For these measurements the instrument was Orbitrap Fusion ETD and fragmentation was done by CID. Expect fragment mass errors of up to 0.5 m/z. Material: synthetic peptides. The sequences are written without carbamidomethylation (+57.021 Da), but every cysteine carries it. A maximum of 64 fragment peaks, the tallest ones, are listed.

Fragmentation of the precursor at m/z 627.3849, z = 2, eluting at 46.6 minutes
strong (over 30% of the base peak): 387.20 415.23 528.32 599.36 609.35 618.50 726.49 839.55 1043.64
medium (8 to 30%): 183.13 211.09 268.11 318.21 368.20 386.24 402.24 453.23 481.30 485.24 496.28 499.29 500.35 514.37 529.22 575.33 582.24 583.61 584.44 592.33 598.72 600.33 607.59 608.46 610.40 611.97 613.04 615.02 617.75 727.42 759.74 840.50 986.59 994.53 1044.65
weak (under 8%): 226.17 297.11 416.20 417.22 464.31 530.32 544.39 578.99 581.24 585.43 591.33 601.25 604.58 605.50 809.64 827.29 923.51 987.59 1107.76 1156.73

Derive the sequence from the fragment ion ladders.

Precursor at m/z 627.3849 and 2+, hence neutral mass 1252.755 Da.

Reading from the C-terminal end, the y series starts at water plus a proton (19.018):
y? 402.24: +383.22 = unidentified residues
y? 530.32: +128.08 = K/Q
y? 726.49: +196.17 = maybe P + V; order not shown
y? 839.55: +113.06 = L/I
y? 986.59: +147.04 = F
y? 1043.64: +57.05 = G
y? 1156.73: +113.09 = L/I
Gap between the last y ion and the whole peptide (MH+): 97.03 = P

Beginning at a proton (1.007), read the b ions from the N-terminus:
b2 211.09: +210.08 = maybe L/I + P; order not shown
b3 268.11: +57.02 = G
b4 415.23: +147.12 = F
b5 528.32: +113.09 = L/I
b? 923.51: +395.19 = unidentified residues
b? 994.53: +71.02 = A
b? 1107.76: +113.23 = L/I
Difference between MH+ less water and the last b ion: 127.99 = K/Q

Across the two ladders, b 923.51 to the complement of y 402.24: 70.98 = A

These steps get as far as PLGFL{196.17}(K/Q)AAL(K/Q), leaving the gaps open. Leu and Ile weigh the same, so both are written L.

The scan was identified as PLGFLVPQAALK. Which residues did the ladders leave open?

The gap of 196.17 is VP, calculated 196.121.
Total: 1252.754 Da calculated, 1252.755 Da from the precursor.

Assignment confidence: very strong, 99%
Peaks accounted for:
a2	183.13
b2	211.09
b3	268.11
a4	387.20
y4	402.24
b4	415.23
b4 isotope	416.20
a5	500.35
b5	528.32
b5 isotope	529.22
y5	530.32
y11 2+	578.99
b6-H2O	609.35
precursor-H2O 2+	618.50
y7	726.49
y7 isotope	727.42
y8	839.55
y8 isotope	840.50
b9	923.51
y9	986.59
y9 isotope	987.59
b10	994.53
y10	1043.64
y10 isotope	1044.65
b11	1107.76
y11	1156.73